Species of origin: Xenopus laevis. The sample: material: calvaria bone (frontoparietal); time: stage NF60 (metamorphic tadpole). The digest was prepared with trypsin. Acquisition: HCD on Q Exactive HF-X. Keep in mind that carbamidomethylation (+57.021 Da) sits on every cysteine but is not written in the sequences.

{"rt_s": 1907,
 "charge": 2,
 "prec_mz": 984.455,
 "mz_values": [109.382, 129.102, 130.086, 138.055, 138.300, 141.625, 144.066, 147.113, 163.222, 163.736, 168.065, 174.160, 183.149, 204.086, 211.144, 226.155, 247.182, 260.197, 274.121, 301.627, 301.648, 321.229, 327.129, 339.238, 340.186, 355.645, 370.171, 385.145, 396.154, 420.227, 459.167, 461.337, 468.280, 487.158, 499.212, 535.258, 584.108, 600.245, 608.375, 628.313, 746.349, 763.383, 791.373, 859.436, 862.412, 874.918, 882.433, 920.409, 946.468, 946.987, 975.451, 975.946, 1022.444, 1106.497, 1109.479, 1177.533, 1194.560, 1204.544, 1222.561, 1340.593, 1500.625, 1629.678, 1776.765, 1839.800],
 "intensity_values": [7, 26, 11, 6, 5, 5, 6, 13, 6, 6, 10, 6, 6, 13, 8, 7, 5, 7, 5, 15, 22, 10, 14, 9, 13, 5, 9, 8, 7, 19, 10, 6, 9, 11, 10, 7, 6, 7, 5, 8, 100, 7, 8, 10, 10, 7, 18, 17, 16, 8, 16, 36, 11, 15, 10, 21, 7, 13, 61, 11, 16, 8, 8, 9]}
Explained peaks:
  129.102 y1-H2O
  130.086 y1-NH3
  147.113 y1
  183.149 internal PL-CO
  211.144 internal PL
  226.155 b2
  260.197 y2
  274.121 internal CL
  321.229 b3-H2O
  327.129 internal PND
  339.238 b3
  340.186 internal PLE
  420.227 y3
  468.280 b4
  487.158 internal PNDC
  535.258 y4
  600.245 internal PNDCL
  628.313 b5
  746.349 y6
  763.383 a6
  791.373 b6
  859.436 y7
  862.412 b7
  920.409 y15^2
  946.468 y8
  975.451 precursor-H2O^2
  975.946 precursor-NH3^2
  1022.444 b8
  1106.497 y9
  1109.479 b9
  1177.533 y10
  1194.560 a10
  1204.544 b10-H2O
  1222.561 b10
  1340.593 y11
  1500.625 y12
  1629.678 y13
  1839.800 y15
Candidates:
* KPLECYACSLPNDCLK (secure, 99%)
Modifications: only the fixed ones
Chemical formula: C83H134N22O27S3
Monoisotopic mass: 1966.8951 Da
Backbone bonds with an ion: 14 of 15
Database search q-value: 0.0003
From protein: Snake toxin/toxin-like domain-containing protein (XELAEV_18045668mg, A0A974C165)
Species: Xenopus laevis
Order taken from the database: P11-N12